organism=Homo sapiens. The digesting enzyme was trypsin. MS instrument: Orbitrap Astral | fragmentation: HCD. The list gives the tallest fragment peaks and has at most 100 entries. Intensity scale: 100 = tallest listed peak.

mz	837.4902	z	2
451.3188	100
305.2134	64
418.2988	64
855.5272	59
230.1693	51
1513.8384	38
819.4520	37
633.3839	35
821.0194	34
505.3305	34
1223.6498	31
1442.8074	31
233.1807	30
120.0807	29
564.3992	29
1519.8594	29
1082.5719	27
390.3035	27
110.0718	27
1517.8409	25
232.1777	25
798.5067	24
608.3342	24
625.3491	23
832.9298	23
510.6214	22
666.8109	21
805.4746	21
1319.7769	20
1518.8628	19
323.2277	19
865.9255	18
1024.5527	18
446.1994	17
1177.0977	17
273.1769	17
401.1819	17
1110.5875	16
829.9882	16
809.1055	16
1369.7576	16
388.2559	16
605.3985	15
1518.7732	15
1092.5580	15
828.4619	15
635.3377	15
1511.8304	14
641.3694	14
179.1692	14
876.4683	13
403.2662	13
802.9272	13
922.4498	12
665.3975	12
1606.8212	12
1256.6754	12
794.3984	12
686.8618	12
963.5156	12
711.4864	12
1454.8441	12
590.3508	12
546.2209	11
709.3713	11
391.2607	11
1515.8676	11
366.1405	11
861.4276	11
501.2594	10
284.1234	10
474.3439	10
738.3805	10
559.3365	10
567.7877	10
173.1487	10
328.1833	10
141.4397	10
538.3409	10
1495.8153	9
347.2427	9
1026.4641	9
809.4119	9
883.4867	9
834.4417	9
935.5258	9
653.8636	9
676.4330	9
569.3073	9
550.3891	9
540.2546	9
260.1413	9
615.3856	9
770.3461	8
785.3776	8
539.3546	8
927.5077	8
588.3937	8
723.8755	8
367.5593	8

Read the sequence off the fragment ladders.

From precursor m/z 837.4902 and charge 2+, the neutral mass comes to 1672.966 Da.

y series (read from the C-terminus; start 19.018, water plus a proton):
y1 451.3188: +432.3010 = K(+304.21)
y2 564.3992: +113.0804 = L/I
y3 711.4864: +147.0872 = F
y4 798.5067: +87.0203 = S
y5 855.5272: +57.0205 = G
y? 1256.6754: +401.1482 = residues not identified by this step
From the final y ion to the whole peptide (MH+): 417.30 = L/I with the terminal +304.21

b ions, from the N-terminus, starting at a proton (1.007):
b1 418.2988: +417.2915 = L/I with the terminal +304.21
b2 505.3305: +87.0317 = S
b3 633.3839: +128.0534 = Q
b? 819.4520: +186.0681 = a mass that would fit W, or A + D, or E + G
b? 876.4683: +57.0163 = G
b? 963.5156: +87.0473 = S
b? 1110.5875: +147.0719 = F
Delta mass, final b ion to full peptide (MH+ minus water): 545.38 = a mass that would fit K(+304.21) + L/I

Partial sequence: (tmtpro)-LSQ(186.0681 Da)GSFLK(tmtpro). Any L could be I.

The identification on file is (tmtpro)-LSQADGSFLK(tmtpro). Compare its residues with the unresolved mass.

- AD: calculated 186.064, observed 186.0681
The peptide's calculated mass is 1672.965 Da.

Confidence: 99%
Fragment ions: 120.0807 -> imm(F) | 305.2134 -> tag ion | 390.3035 -> a1 | 418.2988 -> b1 | 451.3188 -> y1 | 505.3305 -> b2 | 564.3992 -> y2 | 605.3985 -> a3 | 615.3856 -> b3-H2O | 633.3839 -> b3 | 711.4864 -> y3 | 798.5067 -> y4 | 819.4520 -> b5 | 855.5272 -> y5 | 876.4683 -> b6 | 963.5156 -> b7 | 1024.5527 -> y7-NH3 | 1082.5719 -> a8 | 1092.5580 -> b8-H2O | 1110.5875 -> b8 | 1223.6498 -> b9 | 1256.6754 -> y9